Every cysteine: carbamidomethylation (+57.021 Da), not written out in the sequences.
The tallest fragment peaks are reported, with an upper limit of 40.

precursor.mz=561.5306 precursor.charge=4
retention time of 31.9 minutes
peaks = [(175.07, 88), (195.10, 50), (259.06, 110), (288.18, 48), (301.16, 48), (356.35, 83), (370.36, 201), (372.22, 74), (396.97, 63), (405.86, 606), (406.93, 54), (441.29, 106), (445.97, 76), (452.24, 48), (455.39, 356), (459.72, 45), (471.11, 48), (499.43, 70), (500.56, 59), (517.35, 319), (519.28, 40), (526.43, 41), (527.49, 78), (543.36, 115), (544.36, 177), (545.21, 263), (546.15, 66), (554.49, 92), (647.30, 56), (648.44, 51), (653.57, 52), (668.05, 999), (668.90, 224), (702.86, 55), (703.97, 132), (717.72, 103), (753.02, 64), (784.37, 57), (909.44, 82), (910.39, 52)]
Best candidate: HYEDGHAVPALLGVHQDATGR, probability 99%
Mods: none | Elemental formula: C97H147N31O31 | Monoisotopic mass: 2242.0879 Da | Share of listed intensity explained: 60% | Protein: Ketol-acid reductoisomerase (H641_02448, U1F1E1) | Position in protein: 139-159 | Species: Cutibacterium granulosum | Measured neutral mass: 2242.093 Da
Labelled peaks:
175.07	y1
519.28	y5
647.30	y6
784.37	y7
527.49	y10(2+)
668.05	y13(2+)
717.72	y14(2+)
753.02	y15(2+)
702.86	y20(3+)
301.16	b2
545.21	b4
370.36	b6(2+)
405.86	b7(2+)
909.44	b8
455.39	b8(2+)
546.15	b4+i
910.39	b8+i

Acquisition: Organism: Cutibacterium granulosum DSM 20700. Digestion was done with trypsin. Note that the data were acquired on Orbitrap Fusion Lumos with CID fragmentation. The fragment scans are low resolution (about ±0.5 m/z).